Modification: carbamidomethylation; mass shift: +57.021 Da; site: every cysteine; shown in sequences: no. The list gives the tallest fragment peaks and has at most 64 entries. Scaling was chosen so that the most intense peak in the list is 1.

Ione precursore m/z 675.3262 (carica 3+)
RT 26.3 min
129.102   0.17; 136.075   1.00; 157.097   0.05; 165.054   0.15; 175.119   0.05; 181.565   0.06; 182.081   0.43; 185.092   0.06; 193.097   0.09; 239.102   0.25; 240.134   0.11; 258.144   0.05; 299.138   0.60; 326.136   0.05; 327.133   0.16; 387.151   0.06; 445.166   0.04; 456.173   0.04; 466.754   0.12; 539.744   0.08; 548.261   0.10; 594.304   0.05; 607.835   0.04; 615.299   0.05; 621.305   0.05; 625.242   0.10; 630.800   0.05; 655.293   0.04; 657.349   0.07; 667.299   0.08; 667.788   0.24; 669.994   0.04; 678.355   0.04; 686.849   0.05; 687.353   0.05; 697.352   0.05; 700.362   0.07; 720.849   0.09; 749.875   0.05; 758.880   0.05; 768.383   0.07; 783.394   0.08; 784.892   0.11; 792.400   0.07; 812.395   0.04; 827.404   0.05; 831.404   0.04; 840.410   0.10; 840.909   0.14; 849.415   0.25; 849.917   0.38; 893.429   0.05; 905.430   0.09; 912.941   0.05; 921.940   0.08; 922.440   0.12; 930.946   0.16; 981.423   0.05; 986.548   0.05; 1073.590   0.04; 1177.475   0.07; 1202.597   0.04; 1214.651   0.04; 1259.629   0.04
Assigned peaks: y1 +Y at 182.081, y2 +G at 239.102, y3 +S at 326.136, y6 +PSD at 625.242, y13(2+) at 720.849, y14(2+) +K at 784.892, y15(2+) +E at 849.415, y16(2+) +Y at 930.946, b2 +YY at 327.133, b3 +E at 456.173, b5 +KI at 697.352, b11(2+) at 700.362, b13(2+) +PS at 792.400, b14(2+) +D at 849.917, b15(2+) +S at 893.429, b16(2+) +G at 921.940, y12-H2O(2+) at 655.293, y15-H2O(2+) at 840.410, y16-NH3(2+) at 922.440, b13-H2O(2+) at 783.394, b14-H2O(2+) at 840.909, b16-H2O(2+) at 912.941, a2 at 299.138, internal SP-CO at 157.097, internal SP at 185.092, internal EK-H2O at 240.134, internal EK at 258.144, internal SPSD at 387.151, imm. Y at 136.075
Potential peptides:
* YYEKIERTTKSPSDSGY: 99%
PTMs: none | Molecular formula: C89H134N22O32 | Monoisotopic mass: 2022.9535 Da | Precursor error: +1.6 ppm | Bonds covered: 10 of 16 | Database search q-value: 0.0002 | Source protein: Microtubule-associated protein 1B (MAP1B, P46821) | Organism: Homo sapiens | Observed mass: 2022.957 Da

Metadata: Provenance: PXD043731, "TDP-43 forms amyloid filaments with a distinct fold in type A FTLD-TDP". The material is from Homo sapiens. The peptides result from digestion with chymotrypsin. Recorded with HCD fragmentation (instrument: Orbitrap Eclipse).